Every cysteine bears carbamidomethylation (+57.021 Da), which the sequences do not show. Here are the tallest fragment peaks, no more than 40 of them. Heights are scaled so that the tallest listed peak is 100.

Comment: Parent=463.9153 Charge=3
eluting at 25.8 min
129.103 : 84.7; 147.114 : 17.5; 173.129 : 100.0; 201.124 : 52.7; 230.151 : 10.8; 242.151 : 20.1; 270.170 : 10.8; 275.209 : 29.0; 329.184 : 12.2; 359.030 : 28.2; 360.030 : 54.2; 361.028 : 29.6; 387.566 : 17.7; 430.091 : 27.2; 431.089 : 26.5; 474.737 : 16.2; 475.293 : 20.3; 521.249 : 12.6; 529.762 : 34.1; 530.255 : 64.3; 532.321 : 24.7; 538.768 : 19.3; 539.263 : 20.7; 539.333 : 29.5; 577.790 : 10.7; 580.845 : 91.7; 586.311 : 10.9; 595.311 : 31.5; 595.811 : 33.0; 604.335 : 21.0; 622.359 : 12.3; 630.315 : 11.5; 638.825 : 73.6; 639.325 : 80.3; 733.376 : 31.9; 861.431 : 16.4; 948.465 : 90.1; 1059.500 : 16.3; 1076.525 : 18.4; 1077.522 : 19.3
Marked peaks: {"129.103": "y(1)-H2O+", "147.114": "y(1)+", "173.129": "a(2)+", "201.124": "b(2)+", "242.151": "int(LQ)", "275.209": "y(2)+", "329.184": "int(SLQ)", "474.737": "y(8)++", "475.293": "y(4)+", "529.762": "y(9)-H2O++", "530.255": "y(9)-NH3++", "538.768": "y(9)++", "595.311": "y(10)++", "595.811": "y(10)++ M+1", "604.335": "y(5)+", "630.315": "y(11)-NH3++", "638.825": "y(11)++", "639.325": "y(11)++ M+1", "733.376": "y(6)+", "861.431": "y(7)+", "948.465": "y(8)+", "1059.500": "y(9)-NH3+", "1076.525": "y(9)+", "1077.522": "y(9)+ M+1"}
ID: ISLQSQEEAEKK
Certainty: 99%
Competing matches: -
Intensity explained: 69% | Protein: NHS-like protein 2 (NHSL2, Q5HYW2) | Organism: Homo sapiens | Precursor neutral mass: 1388.724 Da | Residues the ladder does not order: A9-E10

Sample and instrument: The origin of the sample is Homo sapiens. Peptides were generated by digestion with trypsin. Frag. method: HCD.